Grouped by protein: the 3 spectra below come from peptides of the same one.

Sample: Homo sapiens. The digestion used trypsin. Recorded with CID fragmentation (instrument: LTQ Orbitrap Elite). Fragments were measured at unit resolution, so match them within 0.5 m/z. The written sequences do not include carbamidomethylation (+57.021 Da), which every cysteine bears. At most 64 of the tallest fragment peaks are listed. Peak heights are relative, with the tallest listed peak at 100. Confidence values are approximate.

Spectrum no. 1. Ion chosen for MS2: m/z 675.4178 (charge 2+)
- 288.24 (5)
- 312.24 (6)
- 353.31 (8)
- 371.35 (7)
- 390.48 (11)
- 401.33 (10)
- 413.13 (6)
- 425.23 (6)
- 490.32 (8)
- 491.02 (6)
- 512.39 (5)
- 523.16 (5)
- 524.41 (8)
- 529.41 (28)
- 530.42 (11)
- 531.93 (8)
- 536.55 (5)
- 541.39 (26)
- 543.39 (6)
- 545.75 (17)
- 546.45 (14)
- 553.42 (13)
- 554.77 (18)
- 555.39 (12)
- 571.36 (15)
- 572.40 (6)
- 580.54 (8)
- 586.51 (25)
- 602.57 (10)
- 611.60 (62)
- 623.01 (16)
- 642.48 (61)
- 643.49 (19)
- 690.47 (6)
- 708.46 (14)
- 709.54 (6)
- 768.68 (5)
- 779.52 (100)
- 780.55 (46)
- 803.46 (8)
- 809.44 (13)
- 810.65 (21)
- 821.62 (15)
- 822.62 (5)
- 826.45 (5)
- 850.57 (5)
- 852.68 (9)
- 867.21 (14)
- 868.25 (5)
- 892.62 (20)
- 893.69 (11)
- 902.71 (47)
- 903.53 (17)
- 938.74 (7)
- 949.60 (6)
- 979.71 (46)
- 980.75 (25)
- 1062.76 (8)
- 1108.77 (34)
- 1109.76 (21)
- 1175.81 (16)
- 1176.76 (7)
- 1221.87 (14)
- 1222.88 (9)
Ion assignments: 288.24 (y2); 353.31 (b3-H2O); 371.35 (b3); 390.48 (y6^2); 401.33 (y3); 490.32 (y8^2); 512.39 (y4-NH3); 529.41 (y4); 530.42 (y4 iso1); 531.93 (b9^2); 543.39 (a5); 553.42 (b5-H2O); 571.36 (b5); 572.40 (b5 iso1); 602.57 (y10-H2O^2); 611.60 (y10^2); 642.48 (y5); 643.49 (y5 iso1); 690.47 (b6-H2O); 708.46 (b6); 709.54 (b6 iso1); 779.52 (y6); 780.55 (y6 iso1); 803.46 (b7-H2O); 821.62 (b7); 822.62 (b7 iso1); 892.62 (y7); 893.69 (y7 iso1); 949.60 (b8); 979.71 (y8); 980.75 (y8 iso1); 1062.76 (b9); 1108.77 (y9); 1109.76 (y9 iso1); 1175.81 (b10); 1176.76 (b10 iso1); 1221.87 (y10); 1222.88 (y10 iso1)
Proposed peptide: KLESLHLQLIR
Estimated probability: 99%

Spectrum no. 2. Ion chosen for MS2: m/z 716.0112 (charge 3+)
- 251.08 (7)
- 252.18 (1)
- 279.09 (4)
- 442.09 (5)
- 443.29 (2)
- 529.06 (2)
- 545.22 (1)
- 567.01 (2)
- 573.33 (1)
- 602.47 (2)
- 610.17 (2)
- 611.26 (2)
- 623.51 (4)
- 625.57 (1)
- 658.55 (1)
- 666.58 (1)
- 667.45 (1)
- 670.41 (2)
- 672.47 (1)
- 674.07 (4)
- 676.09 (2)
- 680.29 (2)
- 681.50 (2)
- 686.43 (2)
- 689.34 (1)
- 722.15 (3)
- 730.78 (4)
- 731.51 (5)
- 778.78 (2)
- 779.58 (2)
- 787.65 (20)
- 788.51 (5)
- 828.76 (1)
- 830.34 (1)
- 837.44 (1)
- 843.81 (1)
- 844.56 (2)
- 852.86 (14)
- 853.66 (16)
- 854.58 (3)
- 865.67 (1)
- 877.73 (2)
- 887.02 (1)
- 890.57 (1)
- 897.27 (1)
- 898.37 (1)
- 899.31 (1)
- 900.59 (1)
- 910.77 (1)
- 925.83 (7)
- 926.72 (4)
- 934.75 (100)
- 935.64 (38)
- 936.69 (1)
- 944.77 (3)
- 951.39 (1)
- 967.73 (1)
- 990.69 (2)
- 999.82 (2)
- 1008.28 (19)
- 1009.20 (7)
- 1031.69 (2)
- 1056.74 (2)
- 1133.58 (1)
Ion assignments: 251.08 (a2); 279.09 (b2); 442.09 (b3); 443.29 (b3 iso1); 567.01 (y10^2); 674.07 (y12^2); 686.43 (b5); 730.78 (y13^2); 787.65 (y14^2); 852.86 (y15^2); 934.75 (y16^2); 1008.28 (y17^2)
Proposed peptide: MFYMLNTLTSNMSQLHSK
Estimated probability: 99%

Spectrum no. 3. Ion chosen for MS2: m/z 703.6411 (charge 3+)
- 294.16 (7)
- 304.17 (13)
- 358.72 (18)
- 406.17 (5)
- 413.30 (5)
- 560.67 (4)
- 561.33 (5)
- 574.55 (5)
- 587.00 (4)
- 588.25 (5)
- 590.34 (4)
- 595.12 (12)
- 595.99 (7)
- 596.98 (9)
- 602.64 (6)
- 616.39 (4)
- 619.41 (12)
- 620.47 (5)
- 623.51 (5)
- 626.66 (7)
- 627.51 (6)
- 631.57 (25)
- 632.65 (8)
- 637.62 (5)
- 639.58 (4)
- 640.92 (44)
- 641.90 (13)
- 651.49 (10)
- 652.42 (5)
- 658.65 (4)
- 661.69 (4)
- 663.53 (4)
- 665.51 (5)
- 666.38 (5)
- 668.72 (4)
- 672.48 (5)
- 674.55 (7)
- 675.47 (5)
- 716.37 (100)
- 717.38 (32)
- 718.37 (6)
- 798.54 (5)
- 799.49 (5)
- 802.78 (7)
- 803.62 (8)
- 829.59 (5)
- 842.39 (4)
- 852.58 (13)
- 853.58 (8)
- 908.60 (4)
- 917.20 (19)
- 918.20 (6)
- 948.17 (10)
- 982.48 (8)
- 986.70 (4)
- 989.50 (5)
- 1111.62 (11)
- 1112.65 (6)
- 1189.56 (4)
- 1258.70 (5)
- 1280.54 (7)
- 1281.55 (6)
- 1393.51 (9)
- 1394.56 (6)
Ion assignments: 304.17 (y2); 358.72 (y6^2); 406.17 (b3); 560.67 (b8^2); 619.41 (y5); 620.47 (y5 iso1); 640.92 (b9^2); 716.37 (y6); 717.38 (y6 iso1); 802.78 (y12^2); 829.59 (y7); 852.58 (y13^2); 917.20 (y14^2); 989.50 (y8); 1280.54 (b9); 1393.51 (b10); 1394.56 (b10 iso1)
Proposed peptide: M(ox)EEVWHYECIPSIDER
Estimated probability: 99%

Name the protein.
BEN domain-containing protein 3 (BEND3, Q5T5X7).

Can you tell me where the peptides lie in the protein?
MFYMLNTLTSNMSQLHSK (199-216), KLESLHLQLIR (298-308), MEEVWHYECIPSIDER (793-808).

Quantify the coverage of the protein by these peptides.
The protein has 828 residues and they cover 45 of them (5%).